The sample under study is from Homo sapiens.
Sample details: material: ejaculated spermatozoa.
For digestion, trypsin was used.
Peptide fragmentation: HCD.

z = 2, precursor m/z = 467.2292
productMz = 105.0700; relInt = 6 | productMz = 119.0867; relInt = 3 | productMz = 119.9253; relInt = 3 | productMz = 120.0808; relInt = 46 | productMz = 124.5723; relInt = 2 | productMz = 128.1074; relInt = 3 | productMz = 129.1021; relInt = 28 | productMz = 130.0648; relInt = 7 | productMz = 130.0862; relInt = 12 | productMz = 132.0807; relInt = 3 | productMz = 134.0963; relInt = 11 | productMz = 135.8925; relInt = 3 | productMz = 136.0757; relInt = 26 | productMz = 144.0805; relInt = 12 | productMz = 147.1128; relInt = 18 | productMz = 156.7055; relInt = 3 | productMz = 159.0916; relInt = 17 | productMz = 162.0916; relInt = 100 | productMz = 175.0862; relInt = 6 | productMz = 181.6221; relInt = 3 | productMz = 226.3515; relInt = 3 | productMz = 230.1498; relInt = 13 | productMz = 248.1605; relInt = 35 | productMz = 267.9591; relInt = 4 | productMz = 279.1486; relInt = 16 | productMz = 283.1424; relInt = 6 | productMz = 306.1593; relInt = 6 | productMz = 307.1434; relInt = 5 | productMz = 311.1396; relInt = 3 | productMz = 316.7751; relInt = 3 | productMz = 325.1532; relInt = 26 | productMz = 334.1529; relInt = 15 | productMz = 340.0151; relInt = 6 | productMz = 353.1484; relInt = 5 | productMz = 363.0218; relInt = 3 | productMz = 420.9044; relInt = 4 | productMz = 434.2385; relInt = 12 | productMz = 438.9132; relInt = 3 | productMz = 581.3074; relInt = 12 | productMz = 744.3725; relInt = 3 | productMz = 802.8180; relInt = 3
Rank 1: [+42.0106]-FYFWTK
ID confidence: 0.99
Modifications: acetylation on the N-terminus
Theoretical neutral mass: 932.4432 Da
Error: +0.6 ppm
Share of listed intensity explained: 77%
Backbone bonds with an ion: 5 of 5
Source protein: NADH dehydrogenase [ubiquinone] 1 alpha subcomplex subunit 8 (NDUFA8, P51970)
Protein's organism: Homo sapiens
Residues whose order the peaks leave open: none
Fragment annotation: [(147.1128, "y1"), (248.1605, "y2"), (434.2385, "y3"), (581.3074, "y4"), (744.3725, "y5"), (353.1484, "b2"), (129.1021, "y1-H2O"), (130.0862, "y1-NH3"), (230.1498, "y2-H2O"), (162.0916, "a1"), (325.1532, "a2"), (283.1424, "int(YF-CO)"), (306.1593, "int(FW-CO)"), (311.1396, "int(YF)"), (334.1529, "int(FW)"), (120.0808, "imm(F)"), (136.0757, "imm(Y)"), (159.0916, "imm(W)")]